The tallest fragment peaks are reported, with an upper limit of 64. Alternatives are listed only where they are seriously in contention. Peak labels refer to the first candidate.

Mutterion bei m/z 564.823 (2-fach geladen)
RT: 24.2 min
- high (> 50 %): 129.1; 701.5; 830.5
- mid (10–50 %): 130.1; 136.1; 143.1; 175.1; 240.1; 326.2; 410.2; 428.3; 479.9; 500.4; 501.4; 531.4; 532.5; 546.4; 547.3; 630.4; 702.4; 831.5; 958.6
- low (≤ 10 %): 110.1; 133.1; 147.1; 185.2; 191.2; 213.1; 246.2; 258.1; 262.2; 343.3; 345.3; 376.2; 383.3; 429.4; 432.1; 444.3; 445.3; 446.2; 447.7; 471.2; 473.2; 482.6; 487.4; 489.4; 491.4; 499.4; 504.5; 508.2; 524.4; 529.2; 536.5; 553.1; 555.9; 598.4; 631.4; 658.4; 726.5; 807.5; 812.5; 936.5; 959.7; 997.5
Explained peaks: 175.1 (y1 +R), 246.2 (y2 +A), 343.3 (y3 +P), 444.3 (y4 +T), 531.4 (y5 +S), 630.4 (y6 +V), 701.5 (y7 +A), 830.5 (y8 +E), 958.6 (y9 +K), 479.9 (y9²⁺), 536.5 (y10²⁺ +I), 428.3 (b4), 499.4 (b5 +A), 598.4 (b6 +V), 326.2 (y3-NH3), 812.5 (y8-H2O), 410.2 (b4-H2O), 936.5 (b10-H2O), 143.1 (a2), 555.9 (parent-H2O²⁺), 631.4 (y6 13C), 702.4 (y7 13C), 831.5 (y8 13C), 959.7 (y9 13C)
Candidates, best first:
1. GIKEAVSTPAR: 99%
Mods: none
Elemental formula: C48H85N15O16
Explained intensity: 50%
Bond coverage: 10 of 10
Protein's organism: Mus musculus
Observed mass: 1127.631 Da

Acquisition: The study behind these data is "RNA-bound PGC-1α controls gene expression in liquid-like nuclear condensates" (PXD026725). The sample originates from Mus musculus. Digestion enzyme: trypsin. Fragment m/z values are accurate only to about 0.5.